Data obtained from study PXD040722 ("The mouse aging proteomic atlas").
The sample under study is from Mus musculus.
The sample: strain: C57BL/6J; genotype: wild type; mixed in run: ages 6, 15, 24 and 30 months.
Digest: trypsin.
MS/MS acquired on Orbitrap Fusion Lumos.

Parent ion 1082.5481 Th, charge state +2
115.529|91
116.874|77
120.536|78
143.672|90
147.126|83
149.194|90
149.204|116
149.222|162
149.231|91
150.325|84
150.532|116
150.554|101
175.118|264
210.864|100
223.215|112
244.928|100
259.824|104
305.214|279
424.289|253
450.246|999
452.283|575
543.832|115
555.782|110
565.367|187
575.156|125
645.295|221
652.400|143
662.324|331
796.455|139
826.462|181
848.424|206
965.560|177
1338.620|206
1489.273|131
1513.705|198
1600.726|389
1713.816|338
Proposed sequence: [TMTpro]-FISSSPTYESVPDFQR
Estimated confidence: 0.99
Mods: a TMTpro tag on the N-terminus
Monoisotopic mass: 2163.0809 Da
Intensity explained: 54%
Bond coverage: 8 of 15
Protein: AMP deaminase 1 (Ampd1, Q3V1D3)
Location: 100-115
Observed mass: 2163.082 Da
Peptide ends: one end was not made by the enzyme
Order not fixed by the main ion series: P6-E9, S10-V11, P12-D13, F14-Q15
Ion assignments: 175.12 is y1 | 450.25 is y3 | 662.32 is y5 | 848.42 is y7 | 1338.62 is y11 | 452.28 is b1 | 565.37 is b2 | 652.40 is b3 | 826.46 is b5 | 645.30 is y5-NH3 | 424.29 is a1 | 305.21 is tag ion